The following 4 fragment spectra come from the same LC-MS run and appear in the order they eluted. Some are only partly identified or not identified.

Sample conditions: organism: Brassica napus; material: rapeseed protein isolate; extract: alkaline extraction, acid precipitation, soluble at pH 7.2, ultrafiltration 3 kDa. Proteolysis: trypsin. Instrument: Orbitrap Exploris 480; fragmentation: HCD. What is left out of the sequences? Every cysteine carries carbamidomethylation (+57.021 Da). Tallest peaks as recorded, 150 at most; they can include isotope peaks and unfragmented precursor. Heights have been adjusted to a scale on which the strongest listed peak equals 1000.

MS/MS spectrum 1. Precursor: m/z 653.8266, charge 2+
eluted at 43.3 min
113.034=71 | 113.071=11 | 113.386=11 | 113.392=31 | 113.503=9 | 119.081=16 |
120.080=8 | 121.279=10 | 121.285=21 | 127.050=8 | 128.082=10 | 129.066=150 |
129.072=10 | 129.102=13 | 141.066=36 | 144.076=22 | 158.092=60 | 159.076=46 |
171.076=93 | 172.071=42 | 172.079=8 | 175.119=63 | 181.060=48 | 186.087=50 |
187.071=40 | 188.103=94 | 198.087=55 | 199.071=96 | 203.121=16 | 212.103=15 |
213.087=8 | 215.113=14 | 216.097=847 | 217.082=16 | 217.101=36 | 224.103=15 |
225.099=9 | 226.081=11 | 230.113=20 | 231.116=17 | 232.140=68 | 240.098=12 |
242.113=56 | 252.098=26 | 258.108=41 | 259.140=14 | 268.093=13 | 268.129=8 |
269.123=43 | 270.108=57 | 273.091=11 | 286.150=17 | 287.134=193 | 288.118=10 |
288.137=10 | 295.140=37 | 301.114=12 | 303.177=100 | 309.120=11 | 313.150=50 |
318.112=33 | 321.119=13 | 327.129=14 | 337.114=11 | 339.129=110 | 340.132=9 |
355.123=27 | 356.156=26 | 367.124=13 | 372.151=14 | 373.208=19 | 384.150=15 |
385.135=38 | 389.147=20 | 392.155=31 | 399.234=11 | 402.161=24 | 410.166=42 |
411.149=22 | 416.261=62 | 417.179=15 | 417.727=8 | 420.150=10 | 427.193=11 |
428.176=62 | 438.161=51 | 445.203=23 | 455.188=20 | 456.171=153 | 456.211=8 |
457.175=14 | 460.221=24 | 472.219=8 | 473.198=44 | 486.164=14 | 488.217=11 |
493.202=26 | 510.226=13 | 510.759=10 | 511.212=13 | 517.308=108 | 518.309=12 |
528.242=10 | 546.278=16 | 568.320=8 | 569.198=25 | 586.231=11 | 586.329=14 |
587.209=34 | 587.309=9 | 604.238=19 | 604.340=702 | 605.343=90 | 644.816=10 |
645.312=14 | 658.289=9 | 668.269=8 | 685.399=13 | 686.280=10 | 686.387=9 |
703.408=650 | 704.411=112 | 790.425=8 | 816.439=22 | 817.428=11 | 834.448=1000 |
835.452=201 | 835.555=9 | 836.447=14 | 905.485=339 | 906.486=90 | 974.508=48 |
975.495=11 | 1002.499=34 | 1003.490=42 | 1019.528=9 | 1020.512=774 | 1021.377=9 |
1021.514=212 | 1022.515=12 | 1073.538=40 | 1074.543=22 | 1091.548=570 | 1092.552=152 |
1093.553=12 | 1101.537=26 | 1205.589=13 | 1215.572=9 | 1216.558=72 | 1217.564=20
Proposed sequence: TNAN[Deamidated]AMVSTLAGR
Estimated confidence: firm, 99%
Competing matches: none close
Fragment annotation: [(129.066, "int(AG)"), (158.092, "y1-NH3"), (159.076, "int(AN[Deamidated]-CO)"), (175.119, "y1"), (186.087, "int(NA)"), (187.071, "int(AN[Deamidated])"), (188.103, "a2"), (198.087, "b2-H2O"), (199.071, "b2-NH3"), (203.121, "int(MV-CO)"), (215.113, "y2-NH3"), (216.097, "b2"), (217.101, "b2+i"), (231.116, "int(MV)"), (232.140, "y2"), (258.108, "int(AN[Deamidated]A)"), (259.140, "a3"), (269.123, "b3-H2O"), (270.108, "b3-NH3"), (286.150, "y3-NH3"), (287.134, "b3"), (288.137, "b3+i"), (301.114, "int(NAN[Deamidated])"), (303.177, "y3"), (318.112, "int(N[Deamidated]AM)"), (372.151, "int(NAN[Deamidated]A)"), (373.208, "int(STLA)"), (384.150, "b4-H2O"), (385.135, "b4-NH3"), (389.147, "int(AN[Deamidated]AM)"), (399.234, "y4-NH3"), (402.161, "b4"), (416.261, "y4"), (417.179, "int(N[Deamidated]AMV)"), (417.727, "y8^2"), (445.203, "a5"), (455.188, "b5-H2O"), (456.171, "b5-NH3"), (457.175, "b5-NH3+i"), (473.198, "b5"), (510.759, "y10^2"), (517.308, "y5"), (518.309, "y5+i"), (546.278, "y11^2"), (586.231, "b6-H2O"), (586.329, "y6-H2O"), (587.209, "b6-NH3"), (587.309, "y6-NH3"), (604.238, "b6"), (604.340, "y6"), (605.343, "y6+i"), (644.816, "p-H2O^2"), (645.312, "p-NH3^2"), (685.399, "y7-H2O"), (686.280, "b7-NH3"), (686.387, "y7-NH3"), (703.408, "y7"), (704.411, "y7+i"), (816.439, "y8-H2O"), (817.428, "y8-NH3"), (834.448, "y8"), (835.452, "y8+i"), (905.485, "y9"), (906.486, "y9+i"), (1002.499, "y10-H2O"), (1003.490, "y10-NH3"), (1020.512, "y10"), (1021.514, "y10+i"), (1022.515, "y10+2i"), (1073.538, "y11-H2O"), (1074.543, "y11-H2O+i"), (1091.548, "y11"), (1092.552, "y11+i"), (1093.553, "y11+2i"), (1205.589, "y12")]

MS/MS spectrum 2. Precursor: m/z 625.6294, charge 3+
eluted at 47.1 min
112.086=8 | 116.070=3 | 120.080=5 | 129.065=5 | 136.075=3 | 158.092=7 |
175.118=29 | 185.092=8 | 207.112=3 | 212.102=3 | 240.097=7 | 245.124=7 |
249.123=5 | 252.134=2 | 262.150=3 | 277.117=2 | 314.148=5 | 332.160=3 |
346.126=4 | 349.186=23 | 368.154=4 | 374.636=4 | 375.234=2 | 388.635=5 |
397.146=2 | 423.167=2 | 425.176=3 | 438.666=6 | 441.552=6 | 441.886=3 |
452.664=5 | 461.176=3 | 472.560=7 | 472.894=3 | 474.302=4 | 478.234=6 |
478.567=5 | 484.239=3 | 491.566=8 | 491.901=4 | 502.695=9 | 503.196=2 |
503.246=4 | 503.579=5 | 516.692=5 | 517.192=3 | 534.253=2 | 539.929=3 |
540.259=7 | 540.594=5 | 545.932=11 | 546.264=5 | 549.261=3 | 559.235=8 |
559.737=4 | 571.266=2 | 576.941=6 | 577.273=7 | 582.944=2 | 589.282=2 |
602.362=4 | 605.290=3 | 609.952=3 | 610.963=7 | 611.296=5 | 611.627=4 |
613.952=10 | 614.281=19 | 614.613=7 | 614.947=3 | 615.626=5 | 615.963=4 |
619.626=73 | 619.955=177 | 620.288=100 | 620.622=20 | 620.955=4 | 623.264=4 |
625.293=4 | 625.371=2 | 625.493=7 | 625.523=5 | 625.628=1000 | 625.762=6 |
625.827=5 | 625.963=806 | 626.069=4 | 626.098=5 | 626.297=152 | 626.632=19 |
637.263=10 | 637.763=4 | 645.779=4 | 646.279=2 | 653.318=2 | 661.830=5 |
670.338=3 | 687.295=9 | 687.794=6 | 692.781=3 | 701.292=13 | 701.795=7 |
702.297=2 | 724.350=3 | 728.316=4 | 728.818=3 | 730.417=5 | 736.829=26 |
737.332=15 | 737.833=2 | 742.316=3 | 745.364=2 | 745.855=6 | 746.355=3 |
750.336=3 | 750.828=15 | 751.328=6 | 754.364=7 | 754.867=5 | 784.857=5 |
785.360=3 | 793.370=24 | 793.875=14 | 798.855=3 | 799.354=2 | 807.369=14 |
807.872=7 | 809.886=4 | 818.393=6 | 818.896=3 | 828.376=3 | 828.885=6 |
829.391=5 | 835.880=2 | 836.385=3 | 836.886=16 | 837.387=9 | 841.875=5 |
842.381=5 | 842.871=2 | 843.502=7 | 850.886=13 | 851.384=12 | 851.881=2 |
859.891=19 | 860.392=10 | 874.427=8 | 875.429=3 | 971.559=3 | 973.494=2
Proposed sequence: QGQQMQGQQMQQVISR
Estimated confidence: fair, 65%
Competing matches: other [speculative, 35%]
Fragment annotation: [(112.086, "immonium R-NH3"), (158.092, "a2"), (175.118, "y1"), (245.124, "y2-NH3"), (262.150, "y2"), (314.148, "b3"), (375.234, "y3"), (425.176, "b4-NH3"), (474.302, "y4"), (602.362, "y5"), (619.626, "p-H2O^3"), (619.955, "p-NH3^3"), (620.288, "p-NH3^3+i"), (620.622, "p-NH3^3+2i"), (620.955, "p-NH3^3+3i"), (730.417, "y6")]

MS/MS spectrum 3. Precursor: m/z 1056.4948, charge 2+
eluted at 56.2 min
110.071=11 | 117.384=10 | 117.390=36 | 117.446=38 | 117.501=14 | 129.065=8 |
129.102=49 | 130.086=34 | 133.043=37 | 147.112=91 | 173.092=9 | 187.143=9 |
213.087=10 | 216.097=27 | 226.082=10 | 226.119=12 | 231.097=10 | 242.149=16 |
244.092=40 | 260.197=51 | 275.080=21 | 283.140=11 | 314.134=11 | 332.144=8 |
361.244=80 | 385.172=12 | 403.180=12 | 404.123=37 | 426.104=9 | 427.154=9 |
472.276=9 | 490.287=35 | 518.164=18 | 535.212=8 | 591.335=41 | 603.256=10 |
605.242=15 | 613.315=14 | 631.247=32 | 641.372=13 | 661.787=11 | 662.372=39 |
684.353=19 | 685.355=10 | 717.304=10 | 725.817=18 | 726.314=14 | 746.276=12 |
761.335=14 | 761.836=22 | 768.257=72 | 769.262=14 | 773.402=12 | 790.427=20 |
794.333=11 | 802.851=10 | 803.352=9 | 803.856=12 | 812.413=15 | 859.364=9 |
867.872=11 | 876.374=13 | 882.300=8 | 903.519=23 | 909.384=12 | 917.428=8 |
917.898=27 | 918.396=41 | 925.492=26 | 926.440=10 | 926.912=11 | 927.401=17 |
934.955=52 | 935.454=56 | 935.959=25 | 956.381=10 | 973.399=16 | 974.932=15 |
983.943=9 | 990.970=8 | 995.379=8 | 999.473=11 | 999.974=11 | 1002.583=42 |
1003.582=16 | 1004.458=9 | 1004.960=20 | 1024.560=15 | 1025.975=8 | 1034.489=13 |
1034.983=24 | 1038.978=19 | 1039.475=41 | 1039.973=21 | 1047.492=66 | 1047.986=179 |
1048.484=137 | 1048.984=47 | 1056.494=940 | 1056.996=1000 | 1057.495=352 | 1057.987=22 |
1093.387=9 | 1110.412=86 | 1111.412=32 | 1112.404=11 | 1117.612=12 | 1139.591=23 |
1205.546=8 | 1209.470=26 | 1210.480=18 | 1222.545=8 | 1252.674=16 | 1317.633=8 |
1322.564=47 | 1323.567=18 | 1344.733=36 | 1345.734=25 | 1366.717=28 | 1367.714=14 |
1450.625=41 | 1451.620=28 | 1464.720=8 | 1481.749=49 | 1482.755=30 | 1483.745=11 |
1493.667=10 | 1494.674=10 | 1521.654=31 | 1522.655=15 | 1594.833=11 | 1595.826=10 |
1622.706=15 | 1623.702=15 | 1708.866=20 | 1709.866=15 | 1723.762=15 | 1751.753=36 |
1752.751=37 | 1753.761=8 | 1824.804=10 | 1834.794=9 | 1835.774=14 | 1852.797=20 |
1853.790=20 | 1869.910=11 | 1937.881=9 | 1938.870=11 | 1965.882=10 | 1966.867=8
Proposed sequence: no peptide assigned

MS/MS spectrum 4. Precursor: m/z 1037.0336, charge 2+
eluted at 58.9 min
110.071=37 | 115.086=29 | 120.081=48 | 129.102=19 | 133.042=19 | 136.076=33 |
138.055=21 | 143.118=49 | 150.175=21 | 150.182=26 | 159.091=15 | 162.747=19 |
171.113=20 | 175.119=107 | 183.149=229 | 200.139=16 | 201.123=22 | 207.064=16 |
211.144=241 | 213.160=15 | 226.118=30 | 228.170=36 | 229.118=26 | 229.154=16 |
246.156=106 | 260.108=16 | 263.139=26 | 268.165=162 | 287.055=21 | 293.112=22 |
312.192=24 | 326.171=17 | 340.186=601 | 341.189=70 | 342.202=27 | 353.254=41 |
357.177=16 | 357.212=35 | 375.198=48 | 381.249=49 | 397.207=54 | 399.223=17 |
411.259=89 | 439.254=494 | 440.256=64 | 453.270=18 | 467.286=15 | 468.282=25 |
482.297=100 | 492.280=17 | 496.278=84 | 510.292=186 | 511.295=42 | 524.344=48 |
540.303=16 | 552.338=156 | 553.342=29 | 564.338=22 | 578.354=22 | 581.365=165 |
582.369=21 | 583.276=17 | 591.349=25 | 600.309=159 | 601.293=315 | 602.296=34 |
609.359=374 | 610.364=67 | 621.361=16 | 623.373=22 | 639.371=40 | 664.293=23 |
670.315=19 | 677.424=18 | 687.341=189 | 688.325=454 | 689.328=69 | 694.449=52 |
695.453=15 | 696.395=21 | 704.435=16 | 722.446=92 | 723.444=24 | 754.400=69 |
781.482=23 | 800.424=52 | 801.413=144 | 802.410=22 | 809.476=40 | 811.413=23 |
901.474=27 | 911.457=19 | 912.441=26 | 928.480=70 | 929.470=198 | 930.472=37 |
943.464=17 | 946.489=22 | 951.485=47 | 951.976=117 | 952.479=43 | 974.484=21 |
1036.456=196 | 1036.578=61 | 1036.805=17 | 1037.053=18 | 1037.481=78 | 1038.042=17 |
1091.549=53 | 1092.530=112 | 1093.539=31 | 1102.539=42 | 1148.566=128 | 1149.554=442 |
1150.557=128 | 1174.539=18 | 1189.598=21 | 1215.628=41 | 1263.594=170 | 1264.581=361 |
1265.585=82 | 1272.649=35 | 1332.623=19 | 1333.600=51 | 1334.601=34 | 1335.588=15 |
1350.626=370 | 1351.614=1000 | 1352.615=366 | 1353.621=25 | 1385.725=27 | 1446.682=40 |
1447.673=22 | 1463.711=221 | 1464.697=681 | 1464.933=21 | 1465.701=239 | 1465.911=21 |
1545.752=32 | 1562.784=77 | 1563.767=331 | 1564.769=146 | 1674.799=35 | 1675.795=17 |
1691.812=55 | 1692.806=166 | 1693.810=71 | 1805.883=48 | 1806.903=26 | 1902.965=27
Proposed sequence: GLPLEVISN[Deamidated]GYQISPQ[Deamidated]EAR
Estimated confidence: good, 90%
Competing matches: none close
Fragment annotation: [(136.076, "immonium Y"), (143.118, "a2"), (171.113, "b2"), (175.119, "y1"), (183.149, "int(LP-CO)"), (201.123, "int(IS)"), (211.144, "int(LP)"), (213.160, "int(VI)"), (229.118, "int(EV)"), (246.156, "y2"), (268.165, "b3"), (340.186, "int(PLE)"), (341.189, "int(PLE)+i"), (342.202, "int(LEV)"), (353.254, "a4"), (375.198, "y3"), (381.249, "b4"), (439.254, "int(PLEV)"), (440.256, "int(PLEV)+i"), (453.270, "int(LPLE)"), (482.297, "a5"), (492.280, "b5-H2O"), (510.292, "b5"), (511.295, "b5+i"), (552.338, "int(PLEVI)"), (553.342, "int(PLEVI)+i"), (581.365, "a6"), (582.369, "a6+i"), (591.349, "b6-H2O"), (601.293, "y5"), (602.296, "y5+i"), (609.359, "b6"), (610.364, "b6+i"), (639.371, "int(PLEVIS)"), (670.315, "y6-H2O"), (688.325, "y6"), (689.328, "y6+i"), (694.449, "a7"), (695.453, "a7+i"), (704.435, "b7-H2O"), (722.446, "b7"), (723.444, "b7+i"), (781.482, "a8"), (801.413, "y7"), (802.410, "y7+i"), (809.476, "b8"), (911.457, "y8-H2O"), (912.441, "y8-NH3"), (929.470, "y8"), (930.472, "y8+i"), (943.464, "y17-NH3^2"), (951.976, "y17^2"), (952.479, "y17^2+i"), (1092.530, "y9"), (1093.539, "y9+i"), (1149.554, "y10"), (1150.557, "y10+i"), (1264.581, "y11"), (1265.585, "y11+i"), (1272.649, "b12"), (1333.600, "y12-H2O"), (1334.601, "y12-H2O+i"), (1351.614, "y12"), (1352.615, "y12+i"), (1353.621, "y12+2i"), (1385.725, "b13"), (1446.682, "y13-H2O"), (1447.673, "y13-H2O+i"), (1464.697, "y13"), (1465.701, "y13+i"), (1545.752, "y14-H2O"), (1563.767, "y14"), (1564.769, "y14+i"), (1674.799, "y15-H2O"), (1675.795, "y15-H2O+i"), (1692.806, "y15"), (1693.810, "y15+i"), (1805.883, "y16")]